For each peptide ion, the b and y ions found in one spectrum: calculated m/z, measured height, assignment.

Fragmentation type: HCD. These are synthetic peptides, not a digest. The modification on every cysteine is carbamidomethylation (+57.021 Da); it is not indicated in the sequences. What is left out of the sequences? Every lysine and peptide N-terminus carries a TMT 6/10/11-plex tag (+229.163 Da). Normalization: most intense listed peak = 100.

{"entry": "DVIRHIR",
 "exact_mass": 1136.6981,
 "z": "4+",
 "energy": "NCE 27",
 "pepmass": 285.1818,
 "mz": [144.6051,175.1190,213.1346,232.1539,265.1767,284.1747,288.2030,291.1852,345.1971,347.7272,357.2290,397.2614,425.2619,425.7585,444.2656,557.3496],
 "h": [1.0,29.0,10.0,2.0,8.0,3.0,27.0,42.0,100.0,93.0,11.0,8.0,16.0,3.0,22.0,4.0],
 "label": ["y2^2","y1","y3^2","y5^3","y6^3","b5^3","y2","y4^2","b1","y5^2","b4^2","y6^2","y3","b5^2","b2","b3"]}

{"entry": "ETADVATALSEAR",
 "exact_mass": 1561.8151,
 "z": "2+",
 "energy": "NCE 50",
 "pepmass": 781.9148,
 "mz": [175.1190,246.1561,359.2128,375.1987,460.2605,462.2307,531.2976,646.3245,745.3929,747.3995,816.4301,818.4366,917.5051,988.5148],
 "h": [65.0,59.0,43.0,4.0,17.0,4.0,11.0,100.0,21.0,7.0,10.0,7.0,6.0,1.0],
 "label": ["y1","y2","b1","y3","b2","y4","b3","b4","b5","y7","b6","y8","y9","b8"]}

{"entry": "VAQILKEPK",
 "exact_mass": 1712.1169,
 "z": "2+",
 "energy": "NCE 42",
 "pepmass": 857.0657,
 "mz": [329.2386,376.2757,400.2757,473.3285,480.3181,528.3343,556.3838,602.3711,620.9051,641.4184,692.9500,754.5024,959.6290,1072.7130,1111.7604,1185.7971,1240.8030,1384.8928],
 "h": [45.0,36.0,37.0,100.0,4.0,72.0,5.0,10.0,6.0,43.0,4.0,23.0,13.0,8.0,11.0,5.0,11.0,5.0],
 "label": ["b1","y1","b2","y2","y4^2","b3","b6^2","y3","b7^2","b4","y8^2","b5","y4","y5","b6","y6","b7","y8"]}

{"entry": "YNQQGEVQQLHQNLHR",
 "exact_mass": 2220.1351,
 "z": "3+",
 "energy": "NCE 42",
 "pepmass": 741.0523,
 "mz": [175.1190,312.1779,334.1854,393.2336,402.7148,425.2619,507.2765,523.2861,539.3049,635.3350,667.3634,763.3936,804.4224,820.4151,917.5064,949.4577,1045.5649,1048.5261,1173.6235,1176.5847,1304.6432],
 "h": [82.0,27.0,3.0,46.0,13.0,16.0,57.0,3.0,30.0,54.0,51.0,45.0,67.0,45.0,26.0,100.0,18.0,20.0,10.0,11.0,5.0],
 "label": ["y1","y2","y5^2","b1","y6^2","y3","b2","y8^2","y4","b3","y5","b4","y6","b5","y7","b6","y8","b7","y9","b8","b9"]}

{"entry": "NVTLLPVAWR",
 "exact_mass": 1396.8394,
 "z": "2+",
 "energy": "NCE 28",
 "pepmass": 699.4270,
 "mz": [175.1190,344.2131,361.1983,432.2354,443.2816,544.3292,628.3566,657.4133,741.4406,770.4974,854.5247,955.5724,966.6185,1037.6556,1054.6407,1223.7350],
 "h": [55.0,54.0,5.0,8.0,59.0,26.0,48.0,42.0,25.0,100.0,16.0,46.0,22.0,23.0,25.0,9.0],
 "label": ["y1","b1","y2","y3","b2","b3","y5","b4","y6","b5","y7","y8","b7","b8","y9","b9"]}

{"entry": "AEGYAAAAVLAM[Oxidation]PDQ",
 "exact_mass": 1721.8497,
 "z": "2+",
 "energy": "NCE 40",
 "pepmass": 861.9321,
 "mz": [147.0764,262.1034,301.2073,359.1561,430.2499,487.2714,506.1915,650.3347,721.3718,792.4089,863.4460,934.4832,1033.5516,1146.6356,1217.6727],
 "h": [36.0,53.0,19.0,68.0,29.0,20.0,3.0,40.0,67.0,86.0,79.0,100.0,36.0,11.0,3.0],
 "label": ["y1","y2","b1","y3","b2","b3","y4","b4","b5","b6","b7","b8","b9","b10","b11"]}